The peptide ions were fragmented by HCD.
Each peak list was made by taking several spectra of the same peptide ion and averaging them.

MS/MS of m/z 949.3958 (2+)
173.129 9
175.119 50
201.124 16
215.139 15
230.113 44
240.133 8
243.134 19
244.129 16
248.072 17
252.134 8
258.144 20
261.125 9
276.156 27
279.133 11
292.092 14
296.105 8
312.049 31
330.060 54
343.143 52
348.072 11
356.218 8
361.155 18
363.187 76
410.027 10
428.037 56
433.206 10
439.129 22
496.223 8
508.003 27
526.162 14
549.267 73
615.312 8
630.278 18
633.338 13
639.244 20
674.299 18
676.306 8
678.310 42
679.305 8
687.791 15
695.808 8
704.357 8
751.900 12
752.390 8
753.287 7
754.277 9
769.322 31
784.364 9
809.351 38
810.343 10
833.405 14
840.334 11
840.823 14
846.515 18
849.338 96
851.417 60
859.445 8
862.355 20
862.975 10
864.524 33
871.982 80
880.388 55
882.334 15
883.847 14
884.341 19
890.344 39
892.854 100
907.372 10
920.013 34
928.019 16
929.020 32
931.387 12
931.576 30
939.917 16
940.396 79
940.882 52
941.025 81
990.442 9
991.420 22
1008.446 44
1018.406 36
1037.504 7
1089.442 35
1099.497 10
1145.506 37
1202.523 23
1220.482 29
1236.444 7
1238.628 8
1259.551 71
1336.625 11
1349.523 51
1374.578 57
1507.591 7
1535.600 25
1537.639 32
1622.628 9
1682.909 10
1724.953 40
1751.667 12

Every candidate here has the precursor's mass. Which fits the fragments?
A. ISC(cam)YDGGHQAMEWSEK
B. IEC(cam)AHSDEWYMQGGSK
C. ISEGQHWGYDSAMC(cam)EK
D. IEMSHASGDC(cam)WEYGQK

Answer: A

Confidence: very high, 99%
Interpreted peaks: 276.16 (y2), 363.19 (y3), 549.27 (y4), 678.31 (y5), 809.35 (y6), 880.39 (y7), 1008.45 (y8), 1145.51 (y9), 1202.52 (y10), 1259.55 (y11), 630.28 (y11++), 1374.58 (y12), 687.79 (y12++), 1537.64 (y13), 769.32 (y13++), 849.34 (y14++), 892.85 (y15++), 201.12 (b2), 361.16 (b3), 639.24 (b5), 753.29 (b7), 890.34 (b8), 1018.41 (b9), 1089.44 (b10), 1220.48 (b11), 1349.52 (b12), 1535.60 (b13), 1622.63 (b14), 1751.67 (b15), 258.14 (y2-H2O), 990.44 (y8-H2O), 991.42 (y8-NH3), 840.33 (y14-H2O++), 840.82 (y14-NH3++), 883.85 (y15-H2O++), 884.34 (y15-NH3++), 343.14 (b3-H2O), 173.13 (a2), 862.36 (a8), 1507.59 (a13), 940.40 (prec-H2O++), 940.88 (prec-NH3++), 248.07 (int(SC(cam))), 439.13 (int(C(cam)YD)), 526.16 (int(SC(cam)YD)), 679.31 (y5 M+1), 810.34 (y6 M+1)